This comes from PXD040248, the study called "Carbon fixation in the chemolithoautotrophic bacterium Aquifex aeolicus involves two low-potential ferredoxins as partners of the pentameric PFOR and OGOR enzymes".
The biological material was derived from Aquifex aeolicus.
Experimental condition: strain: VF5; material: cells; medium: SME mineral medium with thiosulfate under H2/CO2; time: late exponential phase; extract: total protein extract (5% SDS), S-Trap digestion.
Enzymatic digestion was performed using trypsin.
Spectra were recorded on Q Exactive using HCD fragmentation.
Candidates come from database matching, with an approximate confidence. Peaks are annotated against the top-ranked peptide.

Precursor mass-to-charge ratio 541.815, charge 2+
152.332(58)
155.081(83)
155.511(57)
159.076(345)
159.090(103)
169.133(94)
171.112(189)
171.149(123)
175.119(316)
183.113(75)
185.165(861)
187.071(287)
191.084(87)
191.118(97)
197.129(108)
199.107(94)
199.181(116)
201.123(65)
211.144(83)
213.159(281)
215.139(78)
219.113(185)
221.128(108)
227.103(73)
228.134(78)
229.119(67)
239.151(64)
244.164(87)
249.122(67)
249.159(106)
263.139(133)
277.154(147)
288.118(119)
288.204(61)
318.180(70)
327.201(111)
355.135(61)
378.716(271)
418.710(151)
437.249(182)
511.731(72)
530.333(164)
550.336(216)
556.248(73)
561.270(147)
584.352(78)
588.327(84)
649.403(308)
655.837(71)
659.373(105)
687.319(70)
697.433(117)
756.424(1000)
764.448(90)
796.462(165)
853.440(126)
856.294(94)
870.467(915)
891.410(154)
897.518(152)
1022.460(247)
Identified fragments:
mz,ion
175.119,y1+
288.204,y2+
530.333,y4+
659.373,y5+
756.424,y6+
378.716,y6++
870.467,y7+
213.159,b2+
327.201,b3+
853.440,y7-NH3+
185.165,a2+
199.107,int(PE-CO)
227.103,int(PE)
228.134,int(IN)
Sequences that fit:
1) VINPEEILR, probability 99%
Formula: C48H83N13O15
Theoretical neutral mass: 1081.6132 Da
Share of listed intensity explained: 44%
Cleavages seen: 6 of 8
Source protein: Uncharacterized protein aq_1428 (aq_1428, O67421)
Location: 196-204
Precursor neutral mass: 1081.615 Da
Residues whose order the peaks leave open: V1-I2, E6-I7